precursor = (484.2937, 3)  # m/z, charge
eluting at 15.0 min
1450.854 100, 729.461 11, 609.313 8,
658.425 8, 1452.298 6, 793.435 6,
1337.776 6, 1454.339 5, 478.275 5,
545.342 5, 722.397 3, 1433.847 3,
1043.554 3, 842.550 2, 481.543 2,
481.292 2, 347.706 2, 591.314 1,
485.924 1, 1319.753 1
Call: RLHDSLAIERKI [99%]
Modifications: none; Calculated monoisotopic mass: 1449.8416 Da; Matched intensity: 80%; Backbone bonds with an ion: 5 of 11; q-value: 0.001; Species: Homo sapiens; Measured neutral mass: 1449.859 Da; Order taken from the database: R1-S5, E9-K11
Interpreted peaks:
1450.854 100 = prec+, 729.461 11 = y(6)+, 609.313 8 = b(5)+,
658.425 8 = y(5)+, 1452.298 6 = ?, 793.435 6 = b(7)+,
1337.776 6 = ?, 1454.339 5 = ?, 478.275 5 = ?,
545.342 5 = y(4)+, 722.397 3 = b(6)+, 1433.847 3 = ?,
1043.554 3 = ?, 842.550 2 = y(7)+, 481.543 2 = ?,
481.292 2 = ?, 347.706 2 = ?, 591.314 1 = ?,
485.924 1 = ?, 1319.753 1 = b(11)+

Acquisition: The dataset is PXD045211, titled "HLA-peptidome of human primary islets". Species: Homo sapiens. Sample conditions: material: pancreatic islets; clinical group: non-diabetic donor; treatment: none (untreated); extract: HLA class I-bound peptides (W6/32 immunoprecipitation). The peptides were analyzed without enzymatic digestion. The spectra were recorded on timsTOF SCP.